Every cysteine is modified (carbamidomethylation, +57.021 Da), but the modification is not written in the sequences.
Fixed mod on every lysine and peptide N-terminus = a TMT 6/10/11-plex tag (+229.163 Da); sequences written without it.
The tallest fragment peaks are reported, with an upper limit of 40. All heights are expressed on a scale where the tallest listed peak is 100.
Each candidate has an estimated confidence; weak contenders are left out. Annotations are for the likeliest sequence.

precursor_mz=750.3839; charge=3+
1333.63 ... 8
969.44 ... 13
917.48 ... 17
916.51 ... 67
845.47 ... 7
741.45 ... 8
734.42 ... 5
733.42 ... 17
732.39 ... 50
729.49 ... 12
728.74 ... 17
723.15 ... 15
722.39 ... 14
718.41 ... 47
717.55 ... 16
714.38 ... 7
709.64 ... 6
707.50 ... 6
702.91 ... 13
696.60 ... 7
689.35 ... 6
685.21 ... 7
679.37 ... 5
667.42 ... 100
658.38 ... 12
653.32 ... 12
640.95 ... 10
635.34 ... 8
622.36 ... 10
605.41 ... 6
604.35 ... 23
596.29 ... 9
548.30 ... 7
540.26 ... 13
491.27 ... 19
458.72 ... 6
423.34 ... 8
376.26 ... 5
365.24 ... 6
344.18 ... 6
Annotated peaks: y1 +K at 376.26, y2 +D at 491.27, y6 at 969.44, y10 at 1333.63, y10++ at 667.42, y11++ +A at 702.91, b6 at 845.47, b6++ at 423.34, b7 +A at 916.51, b11++ at 640.95, y10-H2O++ at 658.38, y12-H2O++ at 729.49, b10-H2O++ at 596.29, b7 M+1 at 917.48
Peptide candidates:
* QSESIAAPPVASEDM(ox)DK | high
PTMs: oxidation on M15; Monoisotopic mass: 2248.1299 Da; Precursor error: -0.0 ppm

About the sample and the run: Sample species: Mus musculus. Whole eyes minus lens; reduction, alkylation, ethanol-chloroform precipitation, trypsin digestion, TMT11 labelling, pooled, high-pH reversed-phase fractionation into 12 fractions, SPS-MS3 on Orbitrap Fusion Lumos. Enzyme: trypsin. The instrument was Orbitrap Fusion Lumos, and the fragmentation method was CID. Fragment tolerance: 0.5 m/z.